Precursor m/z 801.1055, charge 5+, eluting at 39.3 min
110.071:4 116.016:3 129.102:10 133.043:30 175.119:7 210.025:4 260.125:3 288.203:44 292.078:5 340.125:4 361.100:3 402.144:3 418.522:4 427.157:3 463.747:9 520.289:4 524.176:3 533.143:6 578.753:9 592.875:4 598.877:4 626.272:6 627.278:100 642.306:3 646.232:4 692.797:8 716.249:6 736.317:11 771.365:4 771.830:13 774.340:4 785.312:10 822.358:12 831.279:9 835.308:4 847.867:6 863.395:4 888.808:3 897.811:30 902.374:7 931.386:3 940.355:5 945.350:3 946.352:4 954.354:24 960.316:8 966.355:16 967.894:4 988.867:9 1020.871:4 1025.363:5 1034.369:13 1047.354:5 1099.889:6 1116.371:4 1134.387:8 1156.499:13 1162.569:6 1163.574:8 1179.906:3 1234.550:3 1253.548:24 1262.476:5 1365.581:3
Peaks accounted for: y1+ +R = 175.119, y2+ +I = 288.203, y7+ = 931.386, y9+ +PQ = 1156.499, y9++ = 578.753, y10+ +P = 1253.548, y10++ = 627.278, y10+++ = 418.522, y11++ +M = 692.797, y12++ +S = 736.317, y13++ +A = 771.830, y14++ +T = 822.358, y15++ +C[Carbamidomethyl] = 902.374, y16++ +M = 967.894, b3+ +SDH = 340.125, b4+ +S = 427.157, b7+ +SSD = 716.249, b8+ +D = 831.279, b9+ +E = 960.316, b10+ +S = 1047.354, b10++ = 524.176, b11+ +S = 1134.387, b12+ +K = 1262.476, b16++ = 897.811, b16+++ = 598.877, b17++ +L = 954.354, b18++ +C[Carbamidomethyl] = 1034.369, b19++ +M = 1099.889, b20++ +C[Carbamidomethyl] = 1179.906, b11-H2O+ = 1116.371, b16-H2O++ = 888.808, b17-H2O++ = 945.350, b18-H2O++ = 1025.363, int(TAS) = 260.125, int(C[Carbamidomethyl]M) = 292.078, int(PC[Carbamidomethyl]C[Carbamidomethyl]DL) = 646.232, imm H = 110.071, imm C(cam) = 133.043
Likeliest peptide: SDHSSSDDESSKPC[Carbamidomethyl]C[Carbamidomethyl]DLC[Carbamidomethyl]MC[Carbamidomethyl]TASMPPQC[Carbamidomethyl]HC[Carbamidomethyl]ADIR, 99%
Modified residues: carbamidomethylation on C14, carbamidomethylation on C15, carbamidomethylation on C18, carbamidomethylation on C20, carbamidomethylation on C28 and carbamidomethylation on C30; Theoretical neutral mass: 4000.4977 Da; Cleavages seen: 21 of 33; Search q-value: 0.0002; Order taken from the database: S1-H3, S5-D7, P13-D16, P26-Q27, C28-D32

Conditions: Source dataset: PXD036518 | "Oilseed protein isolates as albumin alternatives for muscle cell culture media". Sample conditions: organism: Glycine max; material: soybean protein isolate; extract: alkaline extraction, acid precipitation, soluble at pH 7.2, ultrafiltration 3 kDa. Enzyme: trypsin. Acquisition details: instrument Orbitrap Exploris 480, fragmentation HCD.